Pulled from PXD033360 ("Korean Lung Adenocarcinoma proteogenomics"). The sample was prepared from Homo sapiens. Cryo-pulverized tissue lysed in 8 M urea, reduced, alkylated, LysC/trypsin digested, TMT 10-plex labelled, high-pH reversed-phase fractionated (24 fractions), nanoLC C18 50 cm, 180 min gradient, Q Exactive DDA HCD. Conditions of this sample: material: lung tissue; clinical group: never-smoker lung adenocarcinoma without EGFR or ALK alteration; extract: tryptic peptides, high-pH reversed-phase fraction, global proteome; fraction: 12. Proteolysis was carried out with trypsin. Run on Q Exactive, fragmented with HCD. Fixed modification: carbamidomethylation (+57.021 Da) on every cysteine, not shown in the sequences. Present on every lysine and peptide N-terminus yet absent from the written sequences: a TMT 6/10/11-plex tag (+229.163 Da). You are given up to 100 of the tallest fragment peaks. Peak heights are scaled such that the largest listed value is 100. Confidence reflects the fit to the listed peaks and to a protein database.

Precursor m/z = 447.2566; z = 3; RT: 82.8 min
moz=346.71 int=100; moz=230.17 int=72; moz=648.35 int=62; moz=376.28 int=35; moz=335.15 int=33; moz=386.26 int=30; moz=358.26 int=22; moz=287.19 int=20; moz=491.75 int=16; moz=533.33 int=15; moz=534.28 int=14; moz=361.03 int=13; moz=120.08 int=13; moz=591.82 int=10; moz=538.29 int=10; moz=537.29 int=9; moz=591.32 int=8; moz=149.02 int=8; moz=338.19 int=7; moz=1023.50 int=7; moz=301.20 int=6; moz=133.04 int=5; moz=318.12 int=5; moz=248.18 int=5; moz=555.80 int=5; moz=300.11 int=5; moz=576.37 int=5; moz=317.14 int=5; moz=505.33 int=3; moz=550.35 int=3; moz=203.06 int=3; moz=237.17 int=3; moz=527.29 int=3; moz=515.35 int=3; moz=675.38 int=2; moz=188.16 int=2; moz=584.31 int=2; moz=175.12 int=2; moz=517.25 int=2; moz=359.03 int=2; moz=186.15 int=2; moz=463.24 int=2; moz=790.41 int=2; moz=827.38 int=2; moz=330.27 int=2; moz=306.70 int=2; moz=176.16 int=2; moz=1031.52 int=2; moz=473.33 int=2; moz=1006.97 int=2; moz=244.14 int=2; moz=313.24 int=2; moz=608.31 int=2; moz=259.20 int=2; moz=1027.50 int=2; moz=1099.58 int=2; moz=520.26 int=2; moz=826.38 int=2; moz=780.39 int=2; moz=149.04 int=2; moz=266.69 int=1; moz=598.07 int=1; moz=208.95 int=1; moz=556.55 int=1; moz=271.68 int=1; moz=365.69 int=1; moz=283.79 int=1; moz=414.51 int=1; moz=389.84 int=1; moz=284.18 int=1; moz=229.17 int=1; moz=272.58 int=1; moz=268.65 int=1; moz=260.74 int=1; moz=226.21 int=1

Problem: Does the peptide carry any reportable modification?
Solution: No, there is none to report.

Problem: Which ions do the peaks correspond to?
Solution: 376.28 = y1; 266.69 = y2^2+; 346.71 = y3^2+; 527.29 = y6^2+; 287.19 = b1; 386.26 = b2; 533.33 = b3; 648.35 = b4; 515.35 = y2-17; 675.38 = y3-17; 338.19 = y3-17^2+; 790.41 = y4-17; 259.20 = a1; 358.26 = a2; 505.33 = a3; 317.14 = int CR; 120.08 = immonium F; 133.04 = immonium C(cam); 230.17 = intact tag

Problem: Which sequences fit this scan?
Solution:
  GVFDCRK, secure, 98%